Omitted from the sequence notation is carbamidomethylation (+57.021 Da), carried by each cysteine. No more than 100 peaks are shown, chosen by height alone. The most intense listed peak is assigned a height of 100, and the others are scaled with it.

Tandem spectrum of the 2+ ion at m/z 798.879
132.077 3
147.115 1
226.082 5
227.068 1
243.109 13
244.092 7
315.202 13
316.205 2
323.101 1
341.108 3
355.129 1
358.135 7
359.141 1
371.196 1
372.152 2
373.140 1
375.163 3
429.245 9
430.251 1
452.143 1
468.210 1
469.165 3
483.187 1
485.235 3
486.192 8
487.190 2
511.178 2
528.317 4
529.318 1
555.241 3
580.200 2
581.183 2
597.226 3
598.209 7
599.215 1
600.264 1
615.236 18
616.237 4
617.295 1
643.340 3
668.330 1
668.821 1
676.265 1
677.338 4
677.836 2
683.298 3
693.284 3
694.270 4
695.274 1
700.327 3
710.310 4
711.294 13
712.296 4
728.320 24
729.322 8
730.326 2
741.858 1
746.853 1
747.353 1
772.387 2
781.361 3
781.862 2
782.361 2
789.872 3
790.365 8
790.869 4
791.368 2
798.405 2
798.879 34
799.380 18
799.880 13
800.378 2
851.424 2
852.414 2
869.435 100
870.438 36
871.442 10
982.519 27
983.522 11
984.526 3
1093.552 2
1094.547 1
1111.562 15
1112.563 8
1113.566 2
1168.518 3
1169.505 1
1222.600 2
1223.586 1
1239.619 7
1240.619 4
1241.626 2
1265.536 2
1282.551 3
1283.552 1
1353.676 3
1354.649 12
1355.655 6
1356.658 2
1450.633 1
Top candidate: NQN[+0.9840]QELPEDVNPAK
Reliability: 0.90
Other contenders: NQ[+0.9840]NQELPEDVNPAK (0.05)
Localization is not certain.
Chemical formula: C66H105N19O27
Monoisotopic mass: 1595.7427 Da
Matched intensity: 90%
Backbone bonds with an ion: 12 of 13
Source protein: Advillin (AVIL, O75366)
Protein positions: 767-780
Residues the ladder does not order: P12-A13
Annotation (best match): y1 (147.115), y3 (315.202), y4 (429.245), y5 (528.317), y6 (643.340), y7 (772.387), y8 (869.435), y9 (982.519), y10 (1111.562), y11 (1239.619), y12 (1354.649), y13^2 (741.858), b2 (243.109), b3 (358.135), b4 (486.192), b5 (615.236), b6 (728.320), b10 (1168.518), b11 (1282.551), b13 (1450.633), y8-H2O (851.424), y8-NH3 (852.414), y10-H2O (1093.552), y11-NH3 (1222.600), y12-H2O^2 (668.821), b2-NH3 (226.082), b3-NH3 (341.108), b4-NH3 (469.165), b5-H2O (597.226), b5-NH3 (598.209), b6-H2O (710.310), b6-NH3 (711.294), b11-NH3 (1265.536), a6 (700.327), parent-H2O^2 (789.872), parent-NH3^2 (790.365), parent^2 (798.879), QN[+0.9840] internal (244.092), QN[+0.9840]Q internal (372.152), PEDVN internal (555.241), y3 13C (316.205), b3 13C (359.141), y4 13C (430.251), y5 13C (529.318), b5-NH3 13C (599.215), b5 13C (616.237), b6-NH3 13C (712.296), b6 13C (729.322), b6 13C2 (730.326), parent-NH3^2 13C (790.869), parent-NH3^2 13C2 (791.368), parent^2 13C (799.380), parent^2 13C2 (799.880), parent^2 13C3 (800.378), y8 13C (870.438), y8 13C2 (871.442), y9 13C (983.522), y9 13C2 (984.526), y10-H2O 13C (1094.547), y10 13C (1112.563), y10 13C2 (1113.566), y11 13C (1240.619), y11 13C2 (1241.626), b11 13C (1283.552), y12 13C (1355.655), y12 13C2 (1356.658)

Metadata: Organism of origin: Homo sapiens. The protease used was trypsin. Fragmentation used: HCD.